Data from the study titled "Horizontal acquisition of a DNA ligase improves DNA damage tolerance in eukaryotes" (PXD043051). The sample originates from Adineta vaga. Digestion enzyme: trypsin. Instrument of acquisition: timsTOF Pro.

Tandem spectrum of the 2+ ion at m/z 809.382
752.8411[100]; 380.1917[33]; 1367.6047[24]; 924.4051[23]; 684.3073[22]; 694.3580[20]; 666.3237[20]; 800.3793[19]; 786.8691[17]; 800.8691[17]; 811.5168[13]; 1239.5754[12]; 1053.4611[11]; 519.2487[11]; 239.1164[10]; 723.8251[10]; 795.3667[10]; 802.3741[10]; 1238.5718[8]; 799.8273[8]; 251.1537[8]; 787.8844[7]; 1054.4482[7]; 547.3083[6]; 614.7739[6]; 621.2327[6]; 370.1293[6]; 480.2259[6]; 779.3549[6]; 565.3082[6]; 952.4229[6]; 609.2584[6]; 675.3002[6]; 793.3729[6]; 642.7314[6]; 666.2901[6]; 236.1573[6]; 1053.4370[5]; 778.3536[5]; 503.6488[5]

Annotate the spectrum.
y_11^2	752.8411
b_3	380.1917
y_10	1367.6047
y_7	924.4051
y_10^2	684.3073
b_5	694.3580
y_5	666.3237
prec-18^2	800.3793
prec-17^2	800.8691
y_9 iso1	1239.5754
y_4	519.2487
y_6	795.3667
y_9	1238.5718
b_2	251.1537
b_4-18	547.3083
b_9^2	614.7739
b_4	565.3082
b_7	952.4229
y_10-18^2	675.3002
y_8	1053.4370

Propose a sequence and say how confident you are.
IHEK(cam)EEEFENTR, probability 90%

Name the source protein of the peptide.
Myosin heavy chain (EDS130_LOCUS17796, A0A814KYG7, Adineta ricciae), residues 1926 to 1937 (other genes whose proteins hold it: 37).

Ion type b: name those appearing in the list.
b2, b3, b4, b5, b7 and b9.

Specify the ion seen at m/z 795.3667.
mz=795.3667; ion=y_6; description=the last 6 residues (EFENTR), charge 1+

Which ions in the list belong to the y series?
y4, y5, y6, y7, y8, y9, y10 and y11.